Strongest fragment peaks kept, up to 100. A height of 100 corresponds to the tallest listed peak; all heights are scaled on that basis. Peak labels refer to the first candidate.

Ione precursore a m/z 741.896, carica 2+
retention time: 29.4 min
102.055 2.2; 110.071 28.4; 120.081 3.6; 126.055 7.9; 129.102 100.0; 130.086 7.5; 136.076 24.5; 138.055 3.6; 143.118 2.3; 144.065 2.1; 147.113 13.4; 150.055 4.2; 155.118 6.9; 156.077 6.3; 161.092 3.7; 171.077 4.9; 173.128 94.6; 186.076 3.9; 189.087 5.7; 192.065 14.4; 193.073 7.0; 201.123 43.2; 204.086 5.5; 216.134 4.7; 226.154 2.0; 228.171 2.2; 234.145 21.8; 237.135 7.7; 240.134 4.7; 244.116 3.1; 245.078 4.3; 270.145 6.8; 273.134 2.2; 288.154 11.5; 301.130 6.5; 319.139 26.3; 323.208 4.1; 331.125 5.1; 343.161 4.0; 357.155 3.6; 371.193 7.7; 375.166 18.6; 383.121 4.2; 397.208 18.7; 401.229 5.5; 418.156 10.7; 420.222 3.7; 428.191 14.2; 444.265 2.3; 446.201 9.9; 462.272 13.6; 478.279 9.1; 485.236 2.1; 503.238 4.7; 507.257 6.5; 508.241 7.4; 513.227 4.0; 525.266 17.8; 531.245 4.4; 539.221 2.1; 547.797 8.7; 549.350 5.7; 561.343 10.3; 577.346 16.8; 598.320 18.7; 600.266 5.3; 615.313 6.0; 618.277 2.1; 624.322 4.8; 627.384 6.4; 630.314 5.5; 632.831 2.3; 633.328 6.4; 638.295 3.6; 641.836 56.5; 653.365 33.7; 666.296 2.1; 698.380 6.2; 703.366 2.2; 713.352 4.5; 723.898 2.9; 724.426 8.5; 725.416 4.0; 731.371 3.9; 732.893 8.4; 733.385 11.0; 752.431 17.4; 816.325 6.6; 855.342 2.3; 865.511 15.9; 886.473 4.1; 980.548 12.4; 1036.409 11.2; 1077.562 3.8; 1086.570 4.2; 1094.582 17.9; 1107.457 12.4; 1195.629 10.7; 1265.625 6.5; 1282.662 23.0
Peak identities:
m/z 147.113: y1 +K
m/z 234.145: y2 +S
m/z 397.208: y3 +Y
m/z 525.266: y4 +Q
m/z 653.365: y5 +K
m/z 752.431: y6 +V
m/z 865.511: y7 +L
m/z 980.548: y8 +D
m/z 1094.582: y9 +N
m/z 547.797: y9++
m/z 1195.629: y10 +T
m/z 598.320: y10++
m/z 1282.662: y11 +S
m/z 641.836: y11++
m/z 698.380: y12++ +L
m/z 201.123: b2 +SL
m/z 288.154: b3 +S
m/z 503.238: b5 +TN
m/z 618.277: b6 +D
m/z 1086.570: b10
m/z 129.102: y1-H2O
m/z 130.086: y1-NH3
m/z 216.134: y2-H2O
m/z 507.257: y4-H2O
m/z 508.241: y4-NH3
m/z 1077.562: y9-NH3
m/z 1265.625: y11-NH3
m/z 632.831: y11-H2O++
m/z 633.328: y11-NH3++
m/z 270.145: b3-H2O
m/z 371.193: b4-H2O
m/z 485.236: b5-H2O
m/z 600.266: b6-H2O
m/z 713.352: b7-H2O
m/z 173.128: a2
m/z 732.893: parent-H2O++
m/z 733.385: parent-NH3++
m/z 161.092: int. ST-CO
m/z 171.077: int. ST-H2O
m/z 189.087: int. ST
m/z 228.171: int. VK
m/z 331.125: int. TND
m/z 343.161: int. NDL
m/z 418.156: int. STND
m/z 420.222: int. KQY
m/z 136.076: imm Y
Rank 1: SLSTNDLVKQYSK
ID confidence: 99%
Not ruled out: none close
Elemental formula: C64H107N17O23
Share of listed intensity explained: 66%
Bonds covered: 12 of 12
Observed mass: 1481.777 Da
Residues the ladder does not order: none

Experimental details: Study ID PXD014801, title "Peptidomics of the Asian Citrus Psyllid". The sample is from Diaphorina citri. There was no protease digestion in this experiment. Mass spectrometer: Orbitrap Fusion Lumos.